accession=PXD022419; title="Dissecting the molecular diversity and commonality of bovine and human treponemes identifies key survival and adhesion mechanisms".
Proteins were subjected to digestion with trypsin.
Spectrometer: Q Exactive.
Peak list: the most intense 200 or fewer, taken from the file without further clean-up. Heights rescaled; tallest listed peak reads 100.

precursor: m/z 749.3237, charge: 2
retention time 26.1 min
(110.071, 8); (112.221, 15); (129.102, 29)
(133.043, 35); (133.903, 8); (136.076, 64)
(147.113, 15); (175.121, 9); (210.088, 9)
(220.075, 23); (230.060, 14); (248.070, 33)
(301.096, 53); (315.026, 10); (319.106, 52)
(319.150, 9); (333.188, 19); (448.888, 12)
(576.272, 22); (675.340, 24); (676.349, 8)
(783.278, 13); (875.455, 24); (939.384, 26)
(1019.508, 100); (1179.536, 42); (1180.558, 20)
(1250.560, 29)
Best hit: C[+57.0215]SAC[+57.0215]GSSLVNEGTR
Confidence: 0.99
Modifications: carbamidomethylation on C1 and carbamidomethylation on C4
Calculated mass: 1496.6348 Da
Precursor error: -1.3 ppm
Share of listed intensity explained: 63%
Backbone bonds with an ion: 8 of 13
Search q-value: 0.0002
Order not fixed by the main ion series: C1-S2, G5-S6, S7-L8, N10-E11, G12-T13
Explained peaks: 133.043 = a1 | 175.121 = y1 | 220.075 = a2 | 230.060 = b2-H2O | 248.070 = b2 | 301.096 = b3-H2O | 319.106 = b3 | 333.188 = y3 | 576.272 = y5 | 675.340 = y6 | 676.349 = y6 isotope | 875.455 = y8 | 1019.508 = y10 | 1179.536 = y11